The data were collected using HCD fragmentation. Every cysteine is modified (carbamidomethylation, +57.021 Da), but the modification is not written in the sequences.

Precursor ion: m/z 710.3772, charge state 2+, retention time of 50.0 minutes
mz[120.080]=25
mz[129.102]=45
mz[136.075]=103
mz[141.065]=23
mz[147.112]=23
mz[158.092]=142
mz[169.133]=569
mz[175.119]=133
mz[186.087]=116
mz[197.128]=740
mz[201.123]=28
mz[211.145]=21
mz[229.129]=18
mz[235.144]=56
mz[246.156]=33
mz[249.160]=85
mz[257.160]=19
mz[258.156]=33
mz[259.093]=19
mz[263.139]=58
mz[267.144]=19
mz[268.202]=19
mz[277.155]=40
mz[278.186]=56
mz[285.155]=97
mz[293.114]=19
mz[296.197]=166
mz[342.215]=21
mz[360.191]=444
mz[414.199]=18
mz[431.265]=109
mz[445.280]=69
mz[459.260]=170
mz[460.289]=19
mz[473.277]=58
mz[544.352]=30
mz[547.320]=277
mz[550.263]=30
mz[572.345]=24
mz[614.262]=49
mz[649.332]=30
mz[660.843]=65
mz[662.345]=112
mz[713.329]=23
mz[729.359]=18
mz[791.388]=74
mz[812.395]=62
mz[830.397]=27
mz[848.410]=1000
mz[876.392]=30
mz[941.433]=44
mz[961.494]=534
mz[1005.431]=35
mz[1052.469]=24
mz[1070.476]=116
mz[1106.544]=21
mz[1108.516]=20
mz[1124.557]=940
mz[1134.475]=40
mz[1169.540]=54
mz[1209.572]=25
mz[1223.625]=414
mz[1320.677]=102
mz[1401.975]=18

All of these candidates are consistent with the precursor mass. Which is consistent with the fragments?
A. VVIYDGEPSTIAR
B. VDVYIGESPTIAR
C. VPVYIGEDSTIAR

C
How many b and y ions match? 7 for A, 5 for B and 16 for C.

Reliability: confident
Peak annotations:
- 136.08: Y immonium
- 158.09: y1-NH3
- 169.13: a2
- 175.12: y1
- 197.13: b2
- 229.13: y2-NH3
- 235.14: internal-VY-CO
- 246.16: y2
- 249.16: internal-YI-CO
- 263.14: internal-VY
- 268.20: a3
- 277.16: internal-YI
- 278.19: b3-H2O
- 296.20: b3
- 342.22: y3-NH3
- 360.19: internal-PVY
- 431.27: a4
- 459.26: b4
- 460.29: y4
- 473.28: internal-PVYI
- 544.35: a5
- 547.32: y5
- 572.35: b5
- 660.84: y12^2
- 662.35: y6
- 791.39: y7
- 830.40: y8-H2O
- 848.41: y8
- 961.49: y9
- 1106.54: y10-H2O
- 1124.56: y10
- 1223.63: y11
- 1320.68: y12